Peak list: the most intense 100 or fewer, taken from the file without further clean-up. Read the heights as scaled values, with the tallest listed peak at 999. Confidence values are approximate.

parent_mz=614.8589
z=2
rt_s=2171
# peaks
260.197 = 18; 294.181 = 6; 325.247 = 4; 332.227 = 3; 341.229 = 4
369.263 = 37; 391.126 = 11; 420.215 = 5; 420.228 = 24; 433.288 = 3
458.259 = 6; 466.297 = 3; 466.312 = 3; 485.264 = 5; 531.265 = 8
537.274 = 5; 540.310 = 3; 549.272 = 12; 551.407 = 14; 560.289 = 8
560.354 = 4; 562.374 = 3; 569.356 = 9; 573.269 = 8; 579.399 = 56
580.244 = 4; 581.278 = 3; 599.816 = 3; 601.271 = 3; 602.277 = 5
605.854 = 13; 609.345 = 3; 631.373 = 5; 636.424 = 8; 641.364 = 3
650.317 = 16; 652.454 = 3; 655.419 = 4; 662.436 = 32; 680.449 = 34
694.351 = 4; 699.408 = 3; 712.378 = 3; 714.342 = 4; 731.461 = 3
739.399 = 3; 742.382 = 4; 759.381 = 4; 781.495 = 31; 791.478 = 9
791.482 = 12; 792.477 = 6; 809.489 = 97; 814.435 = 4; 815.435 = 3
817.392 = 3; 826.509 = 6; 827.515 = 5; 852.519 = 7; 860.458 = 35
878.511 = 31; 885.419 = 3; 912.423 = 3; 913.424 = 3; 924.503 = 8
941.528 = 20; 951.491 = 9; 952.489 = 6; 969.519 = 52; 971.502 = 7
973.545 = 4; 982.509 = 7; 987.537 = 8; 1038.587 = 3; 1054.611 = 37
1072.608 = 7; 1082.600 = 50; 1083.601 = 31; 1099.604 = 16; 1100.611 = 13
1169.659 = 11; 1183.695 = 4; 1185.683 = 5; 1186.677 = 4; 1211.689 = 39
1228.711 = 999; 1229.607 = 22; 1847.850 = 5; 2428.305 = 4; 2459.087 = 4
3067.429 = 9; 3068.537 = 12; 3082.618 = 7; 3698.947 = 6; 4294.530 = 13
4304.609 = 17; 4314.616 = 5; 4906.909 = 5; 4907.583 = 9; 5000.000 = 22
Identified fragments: 260.197 -> y2, 369.263 -> b3, 391.126 -> internal TEC(cam), 420.228 -> y3, 466.312 -> b4, 485.264 -> b8(2+), 531.265 -> y4-18, 549.272 -> y4, 551.407 -> a5, 562.374 -> b5-17, 579.399 -> b5, 601.271 -> internal PLTEC(cam), 605.854 -> precursor-18(2+), 650.317 -> y5, 652.454 -> a6, 662.436 -> b6-18, 680.449 -> b6, 781.495 -> a7, 791.482 -> b7-18, 809.489 -> b7, 860.458 -> y7, 941.528 -> a8, 969.519 -> b8, 973.545 -> y8, 1054.611 -> y9-18, 1072.608 -> y9, 1082.600 -> b9, 1083.601 -> b9+i, 1228.711 -> precursor
Proposed peptide: RVLPLTEC(cam)LK [99%]
Calculated mass: 1227.7009 Da
Precursor mass error: +1.9 ppm
Explained intensity: 77%
Neutral mass: 1227.703 Da
Order not shown by the fragments: none

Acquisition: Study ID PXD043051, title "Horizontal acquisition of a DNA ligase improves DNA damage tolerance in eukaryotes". Source organism: Adineta vaga. The enzyme used for digestion was trypsin. MS instrument: timsTOF Pro.